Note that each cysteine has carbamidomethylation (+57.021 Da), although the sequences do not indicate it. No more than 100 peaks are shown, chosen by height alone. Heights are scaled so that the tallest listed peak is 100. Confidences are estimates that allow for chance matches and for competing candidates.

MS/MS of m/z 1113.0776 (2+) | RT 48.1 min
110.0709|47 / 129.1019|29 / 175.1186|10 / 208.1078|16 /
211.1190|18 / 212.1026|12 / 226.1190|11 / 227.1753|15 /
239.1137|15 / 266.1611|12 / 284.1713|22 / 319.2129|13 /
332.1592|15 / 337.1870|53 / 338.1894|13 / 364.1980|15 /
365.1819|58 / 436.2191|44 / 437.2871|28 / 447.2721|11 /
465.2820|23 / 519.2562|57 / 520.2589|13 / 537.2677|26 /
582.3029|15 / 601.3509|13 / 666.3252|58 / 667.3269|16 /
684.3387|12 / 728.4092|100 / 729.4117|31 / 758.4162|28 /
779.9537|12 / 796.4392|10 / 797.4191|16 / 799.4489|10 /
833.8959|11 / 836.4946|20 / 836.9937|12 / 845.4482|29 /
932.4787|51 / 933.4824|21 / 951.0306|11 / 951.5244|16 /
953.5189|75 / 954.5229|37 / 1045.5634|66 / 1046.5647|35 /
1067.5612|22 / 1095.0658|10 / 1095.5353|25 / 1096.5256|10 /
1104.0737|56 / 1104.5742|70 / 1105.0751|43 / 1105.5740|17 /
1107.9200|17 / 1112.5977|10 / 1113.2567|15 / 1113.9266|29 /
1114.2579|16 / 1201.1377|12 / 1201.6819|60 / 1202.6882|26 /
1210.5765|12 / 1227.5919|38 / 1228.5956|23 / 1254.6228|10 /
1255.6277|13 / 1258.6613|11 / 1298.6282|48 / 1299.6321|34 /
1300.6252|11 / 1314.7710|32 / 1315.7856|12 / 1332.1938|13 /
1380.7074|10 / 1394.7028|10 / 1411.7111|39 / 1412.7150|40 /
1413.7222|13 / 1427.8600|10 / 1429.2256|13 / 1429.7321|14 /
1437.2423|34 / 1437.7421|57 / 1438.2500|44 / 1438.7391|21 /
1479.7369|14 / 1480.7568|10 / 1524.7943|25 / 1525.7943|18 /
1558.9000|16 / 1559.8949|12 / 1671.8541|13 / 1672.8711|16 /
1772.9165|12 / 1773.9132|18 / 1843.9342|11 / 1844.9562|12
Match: QPGVATFILACNPGAPFSLHK [0.99]
Molecular formula: C102H157N27O27S | Calculated mass: 2224.1463 Da | Mass error: -2.5 ppm | Share of listed intensity explained: 51% | Backbone bonds with an ion: 13 of 20 | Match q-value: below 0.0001 | Observed mass: 2224.141 Da
Fragment matches:
110.0709 → immonium H
129.1019 → y1-H2O
208.1078 → b2-H2O
212.1026 → int NP
226.1190 → b2
227.1753 → int IL
266.1611 → y2-H2O
284.1713 → y2
332.1592 → int PFS
364.1980 → b4-H2O
365.1819 → b4-NH3
436.2191 → b5-NH3
537.2677 → b6-NH3
582.3029 → int PFSLH
684.3387 → b7-NH3
728.4092 → y6
729.4117 → y6 iso1
796.4392 → b8-H2O
797.4191 → b8-NH3
799.4489 → y7
953.5189 → y9
954.5229 → y9 iso1
1067.5612 → y10
1104.0737 → prec-H2O²⁺
1104.5742 → prec-H2O²⁺ iso1
1105.0751 → prec-H2O²⁺ iso2
1105.5740 → prec-H2O²⁺ iso3
1210.5765 → y11-NH3
1227.5919 → y11
1228.5956 → y11 iso1
1254.6228 → b12-H2O
1255.6277 → b12-H2O iso1
1298.6282 → y12
1299.6321 → y12 iso1
1300.6252 → y12 iso2
1411.7111 → y13
1412.7150 → y13 iso1
1413.7222 → y13 iso2
1479.7369 → b15-H2O
1524.7943 → y14
1525.7943 → y14 iso1
1671.8541 → y15
1672.8711 → y15 iso1
1772.9165 → y16
1773.9132 → y16 iso1
1843.9342 → y17

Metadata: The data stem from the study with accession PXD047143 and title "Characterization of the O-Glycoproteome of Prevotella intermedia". This one is from Prevotella intermedia ATCC 25611 = DSM 20706. Conditions of this sample: strain: ATCC 25611. Protease used: trypsin. Spectra from Orbitrap Fusion Lumos.